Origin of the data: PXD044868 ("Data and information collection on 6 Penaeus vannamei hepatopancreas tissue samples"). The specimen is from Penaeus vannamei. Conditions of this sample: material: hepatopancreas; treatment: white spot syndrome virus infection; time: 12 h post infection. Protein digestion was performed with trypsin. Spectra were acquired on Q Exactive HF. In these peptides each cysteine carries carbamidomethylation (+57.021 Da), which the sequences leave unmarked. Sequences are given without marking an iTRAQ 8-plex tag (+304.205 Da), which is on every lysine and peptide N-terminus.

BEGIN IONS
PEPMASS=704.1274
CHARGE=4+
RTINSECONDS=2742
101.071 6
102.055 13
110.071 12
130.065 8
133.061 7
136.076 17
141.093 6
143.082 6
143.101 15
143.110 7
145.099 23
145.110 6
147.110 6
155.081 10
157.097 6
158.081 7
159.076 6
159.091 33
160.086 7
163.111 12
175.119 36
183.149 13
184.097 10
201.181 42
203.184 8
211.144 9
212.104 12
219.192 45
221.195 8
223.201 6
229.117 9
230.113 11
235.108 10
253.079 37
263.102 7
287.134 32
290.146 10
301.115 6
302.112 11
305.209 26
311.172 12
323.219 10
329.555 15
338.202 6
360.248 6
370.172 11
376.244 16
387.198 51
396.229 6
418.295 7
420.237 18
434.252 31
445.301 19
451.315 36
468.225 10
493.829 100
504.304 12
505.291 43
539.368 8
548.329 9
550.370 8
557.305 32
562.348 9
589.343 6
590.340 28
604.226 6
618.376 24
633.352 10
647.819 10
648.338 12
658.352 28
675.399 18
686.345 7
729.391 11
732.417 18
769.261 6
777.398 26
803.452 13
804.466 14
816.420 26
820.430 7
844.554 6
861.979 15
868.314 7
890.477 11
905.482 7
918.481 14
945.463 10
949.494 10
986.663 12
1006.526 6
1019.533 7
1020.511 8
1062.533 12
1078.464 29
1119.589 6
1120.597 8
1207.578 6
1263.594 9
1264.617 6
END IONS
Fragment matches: 175.119 is y1 | 434.252 is b1 | 505.291 is b2 | 618.376 is b3 | 675.399 is b4 | 732.417 is b5 | 803.452 is b6 | 918.481 is b7 | 1062.533 is b9 | 804.466 is b11++ | 861.979 is b12++ | 1120.597 is b17-H2O++ | 102.055 is immonium E | 305.209 is tag ion
Top hit: EALGGADSGLKDFESATGIPNR
Certainty: confident
Not ruled out: none found
Mods: only the fixed ones; Chemical formula: C107[13C]14H197N33[15N]2O41; Calculated monoisotopic mass: 2812.4817 Da; Cleavages seen: 11 of 21; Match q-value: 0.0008; Precursor neutral mass: 2812.480 Da; Order taken from the database: S8-G9, L10-K11, F13-N21